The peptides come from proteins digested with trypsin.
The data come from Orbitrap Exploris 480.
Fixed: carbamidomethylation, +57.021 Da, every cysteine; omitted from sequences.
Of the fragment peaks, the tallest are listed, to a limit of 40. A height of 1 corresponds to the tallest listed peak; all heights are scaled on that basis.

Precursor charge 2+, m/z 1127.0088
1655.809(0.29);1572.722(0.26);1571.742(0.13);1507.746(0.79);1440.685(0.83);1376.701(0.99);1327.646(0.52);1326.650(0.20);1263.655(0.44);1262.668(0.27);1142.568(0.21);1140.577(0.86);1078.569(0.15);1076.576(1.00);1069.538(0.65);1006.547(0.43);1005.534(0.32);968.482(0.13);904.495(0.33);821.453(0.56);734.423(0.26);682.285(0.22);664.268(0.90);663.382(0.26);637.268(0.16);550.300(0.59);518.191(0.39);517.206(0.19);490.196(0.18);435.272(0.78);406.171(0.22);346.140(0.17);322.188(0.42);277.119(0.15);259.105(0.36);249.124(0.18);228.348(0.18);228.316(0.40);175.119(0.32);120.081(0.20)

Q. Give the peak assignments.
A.
ion	m/z
immonium F	120.081
y1+	175.119
a2+	249.124
int(SGN)	259.105
b2+	277.119
y2+	322.188
b3-H2O+	346.140
int(FSGN)	406.171
y3+	435.272
b5-H2O+	517.206
b5-NH3+	518.191
y4+	550.300
y5+	663.382
b6-H2O+	664.268
b6+	682.285
y6+	734.423
y7+	821.453
y8-CH4SO+	904.495
y8+	968.482
y9-CH4SO+	1005.534
y9+	1069.538
y10-CH4SO+	1076.576
y10+	1140.577
y11+	1326.650
y12-CH4SO+	1376.701
y12+	1440.685
y13-CH4SO+	1507.746
y13+	1571.742

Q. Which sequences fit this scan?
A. EFSGNFMNWATM(+15.99)SAIDIFR
Confidence in the match: very high

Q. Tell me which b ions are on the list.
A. b2 and b6.